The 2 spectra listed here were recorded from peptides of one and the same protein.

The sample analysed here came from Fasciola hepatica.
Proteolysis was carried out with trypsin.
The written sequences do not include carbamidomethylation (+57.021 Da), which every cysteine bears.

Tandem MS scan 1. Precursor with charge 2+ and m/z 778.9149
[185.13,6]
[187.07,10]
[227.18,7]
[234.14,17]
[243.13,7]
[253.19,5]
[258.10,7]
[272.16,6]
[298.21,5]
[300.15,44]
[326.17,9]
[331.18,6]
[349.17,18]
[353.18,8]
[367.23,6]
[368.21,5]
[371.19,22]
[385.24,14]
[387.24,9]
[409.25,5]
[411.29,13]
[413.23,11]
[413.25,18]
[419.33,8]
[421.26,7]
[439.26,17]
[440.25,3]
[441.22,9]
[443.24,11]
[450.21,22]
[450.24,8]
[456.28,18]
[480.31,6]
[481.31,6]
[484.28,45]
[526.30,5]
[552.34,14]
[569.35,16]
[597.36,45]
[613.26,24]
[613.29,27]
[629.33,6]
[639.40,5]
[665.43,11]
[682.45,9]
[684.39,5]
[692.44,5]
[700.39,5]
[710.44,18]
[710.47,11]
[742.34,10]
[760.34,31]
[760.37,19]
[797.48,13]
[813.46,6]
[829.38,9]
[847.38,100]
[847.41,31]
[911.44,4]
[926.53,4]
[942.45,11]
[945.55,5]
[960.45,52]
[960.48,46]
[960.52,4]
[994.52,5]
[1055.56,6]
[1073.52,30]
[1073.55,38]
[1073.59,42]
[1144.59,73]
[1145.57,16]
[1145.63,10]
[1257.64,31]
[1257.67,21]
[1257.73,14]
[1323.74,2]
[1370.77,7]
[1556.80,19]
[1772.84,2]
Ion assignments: 234.14: y2 | 349.17: y3 | 613.29: y5 | 760.34: y6 | 847.38: y7 | 960.48: y8 | 1073.55: y9 | 1144.59: y10 | 1257.67: y11 | 1370.77: y12 | 187.07: b2 | 300.15: b3 | 413.23: b4 | 484.28: b5 | 597.36: b6 | 710.44: b7 | 797.48: b8 | 742.34: y6-H2O | 829.38: y7-H2O | 942.45: y8-H2O | 1055.56: y9-H2O | 692.44: b7-H2O | 926.53: b9-H2O | 272.16: a3 | 456.28: a5 | 682.45: a7 | 185.13: internal LA
Assignment: GEILALLSFYTDSK
Posterior probability: 0.99

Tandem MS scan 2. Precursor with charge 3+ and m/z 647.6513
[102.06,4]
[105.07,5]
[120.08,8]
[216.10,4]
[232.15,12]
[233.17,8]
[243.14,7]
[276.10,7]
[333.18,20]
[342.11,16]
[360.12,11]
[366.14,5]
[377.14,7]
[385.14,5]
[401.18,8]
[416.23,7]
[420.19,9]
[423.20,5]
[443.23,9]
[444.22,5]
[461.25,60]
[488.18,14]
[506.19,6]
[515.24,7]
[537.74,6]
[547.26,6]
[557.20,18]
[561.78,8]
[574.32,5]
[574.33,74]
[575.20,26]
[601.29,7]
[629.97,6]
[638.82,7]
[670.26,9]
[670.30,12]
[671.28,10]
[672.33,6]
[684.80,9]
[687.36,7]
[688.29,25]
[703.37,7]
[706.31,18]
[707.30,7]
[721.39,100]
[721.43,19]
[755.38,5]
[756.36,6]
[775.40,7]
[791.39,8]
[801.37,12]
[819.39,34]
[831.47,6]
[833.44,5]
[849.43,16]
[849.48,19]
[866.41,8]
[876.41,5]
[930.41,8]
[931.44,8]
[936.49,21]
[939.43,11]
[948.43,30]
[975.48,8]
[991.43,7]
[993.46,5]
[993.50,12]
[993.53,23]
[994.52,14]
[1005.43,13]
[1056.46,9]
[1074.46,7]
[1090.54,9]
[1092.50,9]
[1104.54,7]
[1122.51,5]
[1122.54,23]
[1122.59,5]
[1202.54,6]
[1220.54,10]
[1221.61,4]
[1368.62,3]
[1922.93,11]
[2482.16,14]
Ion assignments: 333.18: y3 | 461.25: y4 | 574.33: y5 | 721.39: y6 | 936.49: y8 | 993.50: y9 | 1122.54: y10 | 561.78: y10^2 | 506.19: b4 | 706.31: b6 | 819.39: b7 | 948.43: b8 | 1092.50: b10 | 1220.54: b11 | 443.23: y4-H2O | 444.22: y4-NH3 | 416.23: y7-H2O^2 | 1104.54: y10-H2O | 360.12: b3-H2O | 488.18: b4-H2O | 575.20: b5-H2O | 688.29: b6-H2O | 801.37: b7-H2O | 930.41: b8-H2O | 1074.46: b10-H2O | 1202.54: b11-H2O | 791.39: a7 | 420.19: internal GSQF | 120.08: Imm-F
Assignment: ETM(+15.99)QSLLEGSQFIQTGR
Posterior probability: 0.99

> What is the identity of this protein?
Uncharacterized protein (D915_004263, A0A2H1C5M7).

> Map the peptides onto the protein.
ETMQSLLEGSQFIQTGR (57-73), GEILALLSFYTDSK (292-305).

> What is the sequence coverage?
Coverage 6% (31/487 residues).